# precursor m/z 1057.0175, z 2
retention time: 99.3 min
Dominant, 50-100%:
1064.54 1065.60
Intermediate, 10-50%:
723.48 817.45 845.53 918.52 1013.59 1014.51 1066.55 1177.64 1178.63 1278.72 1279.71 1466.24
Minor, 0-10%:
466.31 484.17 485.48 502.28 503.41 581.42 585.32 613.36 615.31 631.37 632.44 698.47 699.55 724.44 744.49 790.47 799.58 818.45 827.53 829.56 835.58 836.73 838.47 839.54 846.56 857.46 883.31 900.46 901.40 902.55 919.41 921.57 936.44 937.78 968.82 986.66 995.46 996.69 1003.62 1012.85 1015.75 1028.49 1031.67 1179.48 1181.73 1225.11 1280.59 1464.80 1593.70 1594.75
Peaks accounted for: 581.42 is y5; 723.48 is y7 +AA; 838.47 is y8 +D; 1064.54 is y10 +PE; 1177.64 is y11 +I; 1278.72 is y12 +T; 1464.80 is y13 +W; 1593.70 is y14 +E; 1013.59 is y18²⁺; 835.58 is b7; 936.44 is b8 +T; 502.28 is b5-H2O; 631.37 is b6-H2O; 817.45 is b7-H2O; 918.52 is b8-H2O; 1031.67 is b9-H2O; 632.44 is b6-H2O isotope; 724.44 is y7 isotope; 836.73 is b7 isotope; 839.54 is y8 isotope; 919.41 is b8-H2O isotope; 1065.60 is y10 isotope; 1178.63 is y11 isotope; 1279.71 is y12 isotope; 1594.75 is y14 isotope
Peptide: SFATLEWTIPEDAASGVYR 0.99
Formula: C96H141N23O31
Theoretical neutral mass: 2112.0164 Da
Mass error: +1.9 ppm
Bond coverage: 9 of 18
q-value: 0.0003
Observed mass: 2112.020 Da

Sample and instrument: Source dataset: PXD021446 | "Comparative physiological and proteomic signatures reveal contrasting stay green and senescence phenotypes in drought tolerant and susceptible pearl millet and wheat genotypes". The study's record names Triticum aestivum and [Pennisetum] glaucum subsp. monodii. Comparative physiological and proteomic study of drought stress responses in drought-tolerant and susceptible genotypes of pearl millet (843-22B, ICTP8203) and wheat (White Fife, TRI 5630). Roots, leaves and seeds were collected from well-watered control and drought-stressed plants with four biological replicates per condition to define stay-green and senescence proteome signatures. Sample details: extract: total protein, SDS-PAGE pre-fractionated, in-gel tryptic digest. Cleaved with trypsin. Acquired on LTQ Orbitrap Elite with CID. Fragment masses are of low resolution, good to about 0.5 m/z.